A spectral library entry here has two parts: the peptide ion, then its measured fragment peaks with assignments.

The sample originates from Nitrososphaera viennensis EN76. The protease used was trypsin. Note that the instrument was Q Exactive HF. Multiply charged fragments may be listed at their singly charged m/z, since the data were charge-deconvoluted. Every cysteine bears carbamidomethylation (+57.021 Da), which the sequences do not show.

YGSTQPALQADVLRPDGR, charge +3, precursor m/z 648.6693
136.076[8] [Imm-Y] 169.097[1] [int. PA]
171.076[2] 193.097[1] [a2+]
212.103[1] [int. TQ-H2O] 221.092[5] [b2+]
230.113[2] [int. TQ] 232.140[14] [y2+]
290.114[1] [b3-H2O+] 298.922[2]
299.135[1] 308.124[3] [b3+]
356.156[1] 373.150[2]
376.898[5] 391.160[3] [b4-H2O+]
410.239[1] [int. QPAL] 426.198[2]
444.220[2] [y4+] 501.209[2]
502.190[1] 519.220[2] [b5-H2O+]
537.230[1] [b5+] 596.304[2] [int. PALQAD]
695.385[1] 812.473[5] [y7+]
964.558[1] 981.513[1] [y9-NH3+]
998.537[2] [y9+] 1126.597[4] [y10+]
1140.605[3] 1176.637[11]
1239.680[5] [y11+] 1310.717[7] [y12+]
1390.749[4] [y13-NH3+] 1407.769[100] [y13+]
1517.818[3] [y14-H2O+] 1518.804[11] [y14-NH3+]
1535.829[6] [y14+] 1636.877[6] [y15+]
1723.906[5] [y16+] 1763.903[2] [y17-NH3+]
1780.930[8] [y17+]
Probability: 0.99